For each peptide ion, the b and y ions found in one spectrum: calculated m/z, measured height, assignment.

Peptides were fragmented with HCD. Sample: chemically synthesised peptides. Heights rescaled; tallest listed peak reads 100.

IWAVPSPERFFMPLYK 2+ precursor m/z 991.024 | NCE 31
{147.1128, 14%} y1
{300.1707, 49%} b2
{310.1761, 22%} y2
{371.2078, 74%} b3
{470.2762, 5%} b4
{520.3130, 20%} y4
{756.3894, 23%} y12++
{805.9236, 7%} y13++
{841.4421, 4%} y14++
{934.4818, 10%} y15++
{1101.5914, 3%} y8
{1327.6868, 5%} y10
{1414.7188, 6%} y11
{1461.7347, 24%} b12
{1511.7715, 100%} y12
{1610.8400, 3%} y13
{1671.8716, 8%} b14
{1681.8771, 12%} y14

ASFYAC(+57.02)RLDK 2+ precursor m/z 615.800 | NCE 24
{147.1128, 25%} y1
{159.0764, 9%} b2
{262.1397, 13%} y2
{306.1448, 15%} b3
{375.2238, 6%} y3
{463.2317, 32%} y7++
{469.2082, 10%} b4
{531.3250, 6%} y4
{536.7659, 100%} y8++
{540.2453, 5%} b5
{542.7477, 3%} b9++
{580.2819, 56%} y9++
{691.3556, 30%} y5
{762.3927, 63%} y6
{856.3770, 5%} b7
{925.4560, 54%} y7
{969.4611, 11%} b8
{1072.5244, 15%} y8
{1084.4880, 32%} b9

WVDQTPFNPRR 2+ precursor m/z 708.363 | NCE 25
{175.1190, 13%} y1
{286.1550, 5%} b2
{393.7221, 2%} y6++
{401.1819, 1%} b3
{428.2728, 4%} y3
{444.2459, 3%} y7++
{508.2752, 100%} y8++
{565.7887, 8%} y9++
{615.3229, 2%} y10++
{630.2882, 4%} b5
{786.4370, 7%} y6
{1130.5702, 4%} y9
{1241.6062, 8%} b10

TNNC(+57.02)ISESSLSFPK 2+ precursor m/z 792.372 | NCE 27
{147.1128, 2%} y1
{216.0979, 22%} b2
{244.1656, 31%} y2
{330.1408, 9%} b3
{391.2340, 13%} y3
{478.2660, 9%} y4
{490.1714, 18%} b4
{603.2555, 7%} b5
{627.8054, 2%} y11++
{678.3821, 9%} y6
{684.8268, 4%} y12++
{765.4141, 22%} y7
{894.4567, 18%} y8
{981.4888, 100%} y9
{1094.5729, 33%} y10
{1254.6035, 18%} y11
{1368.6464, 11%} y12

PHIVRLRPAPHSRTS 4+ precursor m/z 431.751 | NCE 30
{106.0499, 2%} y1
{235.1190, 8%} b2
{342.6748, 1%} y6++
{347.5540, 2%} b9+++
{379.9050, 2%} b10+++
{450.2307, 12%} y4
{459.6005, 4%} y12+++
{497.2952, 33%} y13+++
{520.8275, 8%} b9++
{542.9815, 100%} y14+++
{561.3123, 1%} y10++
{569.3538, 3%} b10++
{587.2896, 3%} y5
{681.3993, 1%} b12++
{684.3423, 2%} y6
{852.4323, 1%} y8

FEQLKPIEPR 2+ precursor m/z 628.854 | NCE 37
{175.1190, 9%} y1
{272.1717, 71%} y2
{277.1183, 21%} b2
{306.1792, 2%} y5++
{370.2267, 2%} y6++
{401.2143, 3%} y3
{405.1768, 33%} b3
{514.2984, 3%} y4
{518.2609, 3%} b4
{555.3193, 2%} y9++
{611.3511, 100%} y5
{739.4461, 31%} y6
{852.5302, 20%} y7
{980.5887, 10%} y8
{1109.6313, 1%} y9

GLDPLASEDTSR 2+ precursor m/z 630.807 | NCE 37
{171.1128, 26%} b2
{175.1190, 9%} y1
{262.1510, 3%} y2
{286.1397, 11%} b3
{363.1987, 31%} y3
{383.1925, 5%} b4
{478.2256, 13%} y4
{488.2407, 10%} y9++
{496.2766, 1%} b5
{567.3137, 2%} b6
{607.2682, 10%} y5
{694.3002, 56%} y6
{765.3373, 100%} y7
{878.4214, 36%} y8
{975.4742, 47%} y9
{1090.5011, 6%} y10

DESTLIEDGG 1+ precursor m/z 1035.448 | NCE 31
{133.0608, 6%} y2
{245.0768, 100%} b2
{248.0877, 14%} y3
{332.1089, 29%} b3
{377.1303, 14%} y4
{433.1565, 41%} b4
{490.2144, 14%} y5
{546.2406, 69%} b5
{603.2985, 4%} y6
{659.3246, 12%} b6
{788.3672, 2%} b7